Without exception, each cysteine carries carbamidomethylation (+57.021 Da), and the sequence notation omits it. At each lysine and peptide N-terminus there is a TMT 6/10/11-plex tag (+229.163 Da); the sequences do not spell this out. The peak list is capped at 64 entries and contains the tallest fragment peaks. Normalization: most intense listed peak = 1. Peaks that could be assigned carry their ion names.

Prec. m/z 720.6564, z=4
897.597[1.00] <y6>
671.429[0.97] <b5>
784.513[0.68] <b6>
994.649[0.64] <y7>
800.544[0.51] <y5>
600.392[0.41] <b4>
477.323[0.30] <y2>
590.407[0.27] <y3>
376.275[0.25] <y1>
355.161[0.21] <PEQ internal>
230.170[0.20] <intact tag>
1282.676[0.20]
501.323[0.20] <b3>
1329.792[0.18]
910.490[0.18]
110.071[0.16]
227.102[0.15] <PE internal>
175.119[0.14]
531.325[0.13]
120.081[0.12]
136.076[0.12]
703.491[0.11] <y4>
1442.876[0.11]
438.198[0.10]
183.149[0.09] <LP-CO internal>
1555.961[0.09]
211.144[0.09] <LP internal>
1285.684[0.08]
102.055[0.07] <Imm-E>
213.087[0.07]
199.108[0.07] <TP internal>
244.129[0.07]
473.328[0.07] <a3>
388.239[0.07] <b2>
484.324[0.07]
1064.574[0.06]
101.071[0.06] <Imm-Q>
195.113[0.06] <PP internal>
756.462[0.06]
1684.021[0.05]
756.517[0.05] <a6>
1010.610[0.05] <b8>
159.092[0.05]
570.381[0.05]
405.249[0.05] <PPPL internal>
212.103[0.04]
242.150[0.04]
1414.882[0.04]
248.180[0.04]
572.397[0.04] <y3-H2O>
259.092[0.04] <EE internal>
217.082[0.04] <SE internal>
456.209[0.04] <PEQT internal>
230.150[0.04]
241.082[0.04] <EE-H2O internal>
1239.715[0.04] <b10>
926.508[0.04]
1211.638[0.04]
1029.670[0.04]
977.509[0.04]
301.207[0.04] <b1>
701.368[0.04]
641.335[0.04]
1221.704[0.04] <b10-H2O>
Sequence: ASLVALPEQTASEEETPPPLLTK
Chance of being right: 99%
PTMs: only the fixed ones | Elemental formula: C123[13C]8H217N27[15N]2O42 | Theoretical neutral mass: 2878.5945 Da | Bonds covered: 15 of 22 | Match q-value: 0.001 | Taxon: Homo sapiens | Precursor neutral mass: 2878.596 Da

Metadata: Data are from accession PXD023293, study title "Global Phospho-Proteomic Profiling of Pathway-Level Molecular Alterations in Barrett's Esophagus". Sample: Homo sapiens. Recorded for this sample: material: esophageal biopsy; multiplexed: Barrett's esophagus, paired adjacent normal and non-Barrett's control biopsies. The protease here was trypsin. Instrument | Q Exactive HF-X. The peak lists were processed by MaxQuant, which moves fragments of known charge to their 1+ m/z.